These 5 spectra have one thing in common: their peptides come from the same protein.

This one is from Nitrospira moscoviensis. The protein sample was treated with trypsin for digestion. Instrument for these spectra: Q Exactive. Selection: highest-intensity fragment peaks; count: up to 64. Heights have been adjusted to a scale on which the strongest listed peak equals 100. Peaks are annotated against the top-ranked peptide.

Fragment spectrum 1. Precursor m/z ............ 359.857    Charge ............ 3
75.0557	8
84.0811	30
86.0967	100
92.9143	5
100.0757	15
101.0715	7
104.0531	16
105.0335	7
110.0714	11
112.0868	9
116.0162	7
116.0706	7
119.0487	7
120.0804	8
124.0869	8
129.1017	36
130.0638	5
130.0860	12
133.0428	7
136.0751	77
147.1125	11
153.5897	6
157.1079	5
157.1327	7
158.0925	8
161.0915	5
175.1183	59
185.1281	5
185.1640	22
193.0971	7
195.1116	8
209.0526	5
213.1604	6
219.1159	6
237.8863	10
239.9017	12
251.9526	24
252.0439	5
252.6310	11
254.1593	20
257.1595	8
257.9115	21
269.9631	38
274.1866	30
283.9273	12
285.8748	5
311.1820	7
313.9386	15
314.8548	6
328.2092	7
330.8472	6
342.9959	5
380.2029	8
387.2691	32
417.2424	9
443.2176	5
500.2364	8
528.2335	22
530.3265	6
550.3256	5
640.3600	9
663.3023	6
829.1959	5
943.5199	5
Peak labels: 175.1183 y1 +R, 274.1866 y2 +V, 387.2691 y3 +I, 550.3256 y4 +Y, 254.1593 b2 +RP, 311.1820 b3 +G, 528.2335 b5 +C[Carbamidomethyl]G, 157.1079 y1-18, 158.0925 y1-17, 257.1595 y2-17, 443.2176 b8-18^2+, 500.2364 a5, 185.1640 internal IV-28, 213.1604 internal IV, 86.0967 imm. L/I, 112.0868 imm. R-17, 133.0428 imm. C(cam), 136.0751 imm. Y
Peptide call: RPGC[Carbamidomethyl]GYIVR
Confidence: high, 99%

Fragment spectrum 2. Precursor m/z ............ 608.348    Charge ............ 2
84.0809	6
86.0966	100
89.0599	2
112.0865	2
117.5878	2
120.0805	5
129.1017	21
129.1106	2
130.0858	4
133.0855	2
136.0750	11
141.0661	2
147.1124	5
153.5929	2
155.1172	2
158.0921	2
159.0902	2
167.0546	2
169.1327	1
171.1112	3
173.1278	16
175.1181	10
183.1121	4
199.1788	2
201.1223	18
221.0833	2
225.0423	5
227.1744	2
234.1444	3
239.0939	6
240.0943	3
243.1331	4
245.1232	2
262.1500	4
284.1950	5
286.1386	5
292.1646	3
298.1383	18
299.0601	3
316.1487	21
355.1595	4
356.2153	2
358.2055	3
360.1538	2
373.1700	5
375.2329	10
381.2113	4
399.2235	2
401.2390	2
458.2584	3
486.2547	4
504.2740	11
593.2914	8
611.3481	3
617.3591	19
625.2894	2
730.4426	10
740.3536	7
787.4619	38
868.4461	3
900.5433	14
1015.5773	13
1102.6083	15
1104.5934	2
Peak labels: 175.1181 y1 +R, 262.1500 y2 +S, 375.2329 y3 +I, 504.2740 y4 +E, 617.3591 y5 +I, 730.4426 y6 +L, 787.4619 y7 +G, 900.5433 y8 +L, 1015.5773 y9 +D, 1102.6083 y10 +S, 201.1223 b2 +IS, 316.1487 b3 +D, 486.2547 b5 +LG, 158.0921 y1-17, 245.1232 y2-17, 358.2055 y3-17, 183.1121 b2-18, 298.1383 b3-18, 173.1278 a2, 458.2584 a5, 171.1112 internal LG, 199.1788 internal LI-28, 227.1744 internal LI, 243.1331 internal IE, 284.1950 internal LGL, 286.1386 internal DLG, 356.2153 internal LIE, 373.1700 internal SDLG, 399.2235 internal DLGL, 86.0966 imm. L/I, 112.0865 imm. R-17
Peptide call: ISDLGLIEISR
Confidence: high, 99%

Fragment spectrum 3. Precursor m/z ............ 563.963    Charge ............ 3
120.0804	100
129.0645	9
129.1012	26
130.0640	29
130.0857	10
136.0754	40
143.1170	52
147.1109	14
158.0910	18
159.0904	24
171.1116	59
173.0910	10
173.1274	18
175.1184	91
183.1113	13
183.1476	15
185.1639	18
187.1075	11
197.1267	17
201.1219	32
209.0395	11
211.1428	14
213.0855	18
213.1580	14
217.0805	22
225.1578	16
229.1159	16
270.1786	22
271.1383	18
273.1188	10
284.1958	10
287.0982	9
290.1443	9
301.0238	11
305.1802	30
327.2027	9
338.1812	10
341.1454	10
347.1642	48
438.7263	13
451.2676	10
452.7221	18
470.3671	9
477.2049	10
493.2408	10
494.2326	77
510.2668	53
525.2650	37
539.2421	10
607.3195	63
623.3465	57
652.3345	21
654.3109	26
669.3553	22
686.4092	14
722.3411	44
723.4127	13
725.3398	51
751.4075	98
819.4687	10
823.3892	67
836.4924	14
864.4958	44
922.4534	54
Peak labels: 175.1184 y1 +R, 290.1443 y2 +D, 347.1642 y3 +G, 494.2326 y4 +F, 607.3195 y5 +L, 722.3411 y6 +D, 823.3892 y7 +T, 922.4534 y8 +V, 654.3109 y12^2+, 171.1116 b2 +VA, 270.1786 b3 +V, 669.3553 b7, 158.0910 y1-17, 273.1188 y2-17, 477.2049 y4-17, 452.7221 y8-18^2+, 652.3345 b7-17, 143.1170 a2, 173.1274 internal VT-28, 183.1113 internal VT-18, 185.1639 internal VL-28, 201.1219 internal VT, 213.1580 internal VL, 217.0805 internal TD, 229.1159 internal LD, 271.1383 internal NGV, 284.1958 internal AVL, 287.0982 internal DNG, 120.0804 imm. F
Peptide call: VAVLDNGVVTDLFGDR
Confidence: high, 99%

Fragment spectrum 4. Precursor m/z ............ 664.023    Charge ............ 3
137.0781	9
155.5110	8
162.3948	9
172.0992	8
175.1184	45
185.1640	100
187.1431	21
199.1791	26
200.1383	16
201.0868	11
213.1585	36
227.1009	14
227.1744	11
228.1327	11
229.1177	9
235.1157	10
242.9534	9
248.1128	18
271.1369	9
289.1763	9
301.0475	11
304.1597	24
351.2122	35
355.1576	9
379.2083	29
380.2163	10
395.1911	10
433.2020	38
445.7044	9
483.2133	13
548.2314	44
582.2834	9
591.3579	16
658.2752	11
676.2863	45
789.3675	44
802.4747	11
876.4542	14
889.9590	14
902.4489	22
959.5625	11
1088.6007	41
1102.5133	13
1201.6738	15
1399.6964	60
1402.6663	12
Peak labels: 175.1184 y1 +R, 304.1597 y2 +E, 433.2020 y3 +E, 548.2314 y4 +D, 676.2863 y5 +Q, 789.3675 y6 +L, 395.1911 y6^2+, 902.4489 y7 +L, 1399.6964 y12, 213.1585 b2 +IV, 591.3579 b6, 959.5625 b10, 1088.6007 b11 +E, 1201.6738 b12 +L, 658.2752 y5-18, 185.1640 a2, 199.1791 internal LL-28, 201.0868 internal AE, 227.1744 internal LL, 235.1157 internal HP, 379.2083 internal IGAH
Peptide call: IVIGAHPTVAELLQDEER
Confidence: high, 99%

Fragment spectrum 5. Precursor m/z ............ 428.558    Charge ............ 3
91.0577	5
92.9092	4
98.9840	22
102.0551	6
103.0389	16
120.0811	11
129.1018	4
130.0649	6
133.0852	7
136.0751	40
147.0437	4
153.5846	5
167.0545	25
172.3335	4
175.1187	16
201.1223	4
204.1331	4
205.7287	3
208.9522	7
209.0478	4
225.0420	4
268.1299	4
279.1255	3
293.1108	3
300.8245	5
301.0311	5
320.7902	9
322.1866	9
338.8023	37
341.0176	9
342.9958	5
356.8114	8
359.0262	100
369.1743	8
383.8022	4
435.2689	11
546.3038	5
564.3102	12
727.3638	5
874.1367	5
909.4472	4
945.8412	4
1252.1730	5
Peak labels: 175.1187 y1 +R, 322.1866 y2 +F, 435.2689 y3 +I, 564.3102 y4 +E, 727.3638 y5 +Y, 546.3038 y4-18, 268.1299 b3-18, 369.1743 b4-18, 102.0551 imm. E, 120.0811 imm. F, 136.0751 imm. Y
Peptide call: SPTTVAYEIFR
Confidence: high, 99%

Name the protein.
Ribonuclease G (rng, A0A0K2G8M1).

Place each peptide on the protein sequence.
VAVLDNGVVTDLFGDR (16-31), RPGCGYIVR (176-184), ISDLGLIEISR (393-403), SPTTVAYEIFR (429-439), IVIGAHPTVAELLQDEER (453-470).

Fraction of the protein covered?
65 out of 502 residues (13%).